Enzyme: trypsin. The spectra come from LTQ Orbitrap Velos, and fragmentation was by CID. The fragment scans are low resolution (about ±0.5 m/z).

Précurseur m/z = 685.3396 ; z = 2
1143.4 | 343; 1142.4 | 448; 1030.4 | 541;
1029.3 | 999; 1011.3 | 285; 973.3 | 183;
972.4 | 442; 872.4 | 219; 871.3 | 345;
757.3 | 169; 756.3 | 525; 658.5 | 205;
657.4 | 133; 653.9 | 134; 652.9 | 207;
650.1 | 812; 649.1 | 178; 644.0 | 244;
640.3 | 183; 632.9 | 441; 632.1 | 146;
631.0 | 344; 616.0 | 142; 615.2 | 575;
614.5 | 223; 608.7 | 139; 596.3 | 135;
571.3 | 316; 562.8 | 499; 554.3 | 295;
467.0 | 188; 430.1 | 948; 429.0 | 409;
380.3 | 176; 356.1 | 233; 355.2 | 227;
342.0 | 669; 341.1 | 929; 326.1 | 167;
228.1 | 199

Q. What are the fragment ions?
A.
mz,ion
467.0,y4
554.3,y5 +S
756.3,y7 +SD
871.3,y8 +D
972.4,y9 +T
1029.3,y10 +G
1142.4,y11 +L
228.1,b2 +LN
341.1,b3 +L
326.1,y6-H2O²⁺
1011.3,y10-H2O
596.3,b6-H2O
380.3,y3 or b4-H2O
757.3,y7+i
872.4,y8+i
1030.4,y10+i
1143.4,y11+i

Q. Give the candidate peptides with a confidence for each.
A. LNLGTDSDSSPQK[Label:13C(6)15N(2)] [0.99]

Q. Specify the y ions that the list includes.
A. y4, y5, y7, y8, y9, y10 and y11.

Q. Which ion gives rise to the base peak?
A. You are looking at y10 at m/z 1029.3, which corresponds to the last 10 residues (GTDSDSSPQK), charge 1+.

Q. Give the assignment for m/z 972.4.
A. mz=972.4; ion=y9; description=the last 9 residues (TDSDSSPQK), charge 1+

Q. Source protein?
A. Serine/threonine-protein kinase N1 (PKN1, Q16512), residues 553 to 565.